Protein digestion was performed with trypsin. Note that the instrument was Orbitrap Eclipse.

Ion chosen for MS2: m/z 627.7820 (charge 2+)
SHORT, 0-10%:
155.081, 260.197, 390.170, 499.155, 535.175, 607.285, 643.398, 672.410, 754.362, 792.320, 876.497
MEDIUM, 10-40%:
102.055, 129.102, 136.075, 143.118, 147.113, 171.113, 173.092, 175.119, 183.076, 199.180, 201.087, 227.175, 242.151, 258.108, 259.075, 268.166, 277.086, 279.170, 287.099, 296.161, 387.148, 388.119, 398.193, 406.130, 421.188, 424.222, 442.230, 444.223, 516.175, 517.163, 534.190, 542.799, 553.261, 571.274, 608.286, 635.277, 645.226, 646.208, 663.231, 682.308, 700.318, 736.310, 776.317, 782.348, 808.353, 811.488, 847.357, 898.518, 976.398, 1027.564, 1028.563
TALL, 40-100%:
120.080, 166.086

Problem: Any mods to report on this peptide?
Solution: Yes, it carries deamidation on Q6 and oxidation on M7.

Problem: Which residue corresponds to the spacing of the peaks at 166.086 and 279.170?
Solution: Gap: 113.084 | Match: leucine or isoleucine (L/I) | Residue mass: 113.084

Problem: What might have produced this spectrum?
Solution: EAIQEQ(+0.98)M(+15.99)ELF
Probability: 99%

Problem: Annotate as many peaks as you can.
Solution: a1 = 102.055 | F immonium = 120.080 | y1 = 166.086 | a2 = 173.092 | b2-18 = 183.076 | b2 = 201.087 | y2 = 279.170 | b3-18 = 296.161 | EQ(+0.98)M(+15.99)-18 internal = 388.119 | M(+15.99)EL internal = 390.170 | EQ(+0.98)M(+15.99) internal = 406.130 | b4-18 = 424.222 | b4 = 442.230 | QEQ(+0.98)M(+15.99) internal = 534.190 | EQ(+0.98)M(+15.99)E internal = 535.175 | b5-18 = 553.261 | b5 = 571.274 | b6-18 = 682.308 | b6 = 700.318 | b7 = 847.357 | b8 = 976.398

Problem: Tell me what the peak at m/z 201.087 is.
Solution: That peak, m/z 201.087, is b2: the first 2 residues (EA), charge 1+.

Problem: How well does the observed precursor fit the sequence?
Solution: m/z calculated: 627.7816. Resulting error: +0.7 ppm.

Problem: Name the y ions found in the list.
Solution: y1 and y2.